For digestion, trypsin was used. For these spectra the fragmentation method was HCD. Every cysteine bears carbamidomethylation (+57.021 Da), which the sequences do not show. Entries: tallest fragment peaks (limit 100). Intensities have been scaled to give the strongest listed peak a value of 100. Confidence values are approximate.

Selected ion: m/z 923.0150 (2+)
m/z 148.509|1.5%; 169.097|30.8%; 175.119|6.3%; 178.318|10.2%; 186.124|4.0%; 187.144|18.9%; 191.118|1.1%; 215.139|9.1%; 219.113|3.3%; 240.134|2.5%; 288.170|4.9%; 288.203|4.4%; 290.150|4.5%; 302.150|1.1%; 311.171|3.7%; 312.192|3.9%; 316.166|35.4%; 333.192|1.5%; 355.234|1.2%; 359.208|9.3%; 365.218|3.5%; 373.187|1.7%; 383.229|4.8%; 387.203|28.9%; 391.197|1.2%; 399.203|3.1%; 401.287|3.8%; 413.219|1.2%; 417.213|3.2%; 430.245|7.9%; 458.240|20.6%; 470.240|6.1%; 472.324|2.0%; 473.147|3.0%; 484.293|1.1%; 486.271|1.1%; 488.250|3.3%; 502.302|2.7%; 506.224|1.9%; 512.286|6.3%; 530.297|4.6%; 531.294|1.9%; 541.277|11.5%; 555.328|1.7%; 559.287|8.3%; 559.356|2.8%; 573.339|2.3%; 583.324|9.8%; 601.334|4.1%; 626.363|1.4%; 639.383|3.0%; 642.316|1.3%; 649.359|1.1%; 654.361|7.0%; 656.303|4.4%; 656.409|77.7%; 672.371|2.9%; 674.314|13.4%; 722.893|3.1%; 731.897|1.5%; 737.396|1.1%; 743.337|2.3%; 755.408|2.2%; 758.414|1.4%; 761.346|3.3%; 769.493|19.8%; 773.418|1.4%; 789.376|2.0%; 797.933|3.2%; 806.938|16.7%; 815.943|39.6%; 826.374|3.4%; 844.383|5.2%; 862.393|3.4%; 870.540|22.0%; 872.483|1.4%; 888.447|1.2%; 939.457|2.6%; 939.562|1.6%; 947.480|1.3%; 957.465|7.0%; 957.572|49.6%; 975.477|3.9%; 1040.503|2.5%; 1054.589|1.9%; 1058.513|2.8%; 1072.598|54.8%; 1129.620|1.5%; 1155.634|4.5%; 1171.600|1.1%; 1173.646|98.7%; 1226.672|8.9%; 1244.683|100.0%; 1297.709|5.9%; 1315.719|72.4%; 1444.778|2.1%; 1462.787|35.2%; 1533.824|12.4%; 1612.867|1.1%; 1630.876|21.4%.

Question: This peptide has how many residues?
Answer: Length: 18 residues.

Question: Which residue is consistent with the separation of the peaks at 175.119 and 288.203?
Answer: The peaks are 113.084 apart, matching leucine or isoleucine (L/I) with residue mass 113.084.

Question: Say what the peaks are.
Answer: {"int PA": 169.097, "y1": 175.119, "a2": 187.144, "int AF-CO": 191.118, "b2": 215.139, "int AF": 219.113, "y2": 288.203, "int AFA": 290.150, "b3": 312.192, "int PAF": 316.166, "a4": 355.234, "b4-H2O": 365.218, "b4": 383.229, "int PAFA": 387.203, "int FAAT": 391.197, "y3": 401.287, "int PAFAA": 458.240, "y4": 472.324, "a5": 502.302, "b5-H2O": 512.286, "b5": 530.297, "int PAFAAT": 559.287, "y5": 559.356, "a6": 573.339, "b6-H2O": 583.324, "b6": 601.334, "y6-NH3": 639.383, "y13-H2O++": 649.359, "b7-H2O": 654.361, "y6": 656.409, "b7": 672.371, "y14-H2O++": 722.893, "y14++": 731.897, "b8-H2O": 755.408, "y15-H2O++": 758.414, "y7": 769.493, "b8": 773.418, "y16-H2O++": 806.938, "y16++": 815.943, "y8": 870.540, "y17++": 872.483, "b9": 888.447, "y9-H2O": 939.562, "a10": 947.480, "b10-H2O": 957.465, "y9": 957.572, "b10": 975.477, "y10-H2O": 1054.589, "b11-H2O": 1058.513, "y10": 1072.598, "y11-H2O": 1155.634, "b12-H2O": 1171.600, "y11": 1173.646, "y12-H2O": 1226.672, "y12": 1244.683, "y13-H2O": 1297.709, "y13": 1315.719, "y14-H2O": 1444.778, "y14": 1462.787, "y15": 1533.824, "y16-H2O": 1612.867, "y16": 1630.876}

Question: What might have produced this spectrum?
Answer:
  TLPAFAATDSTLPSALLR: very high, 99%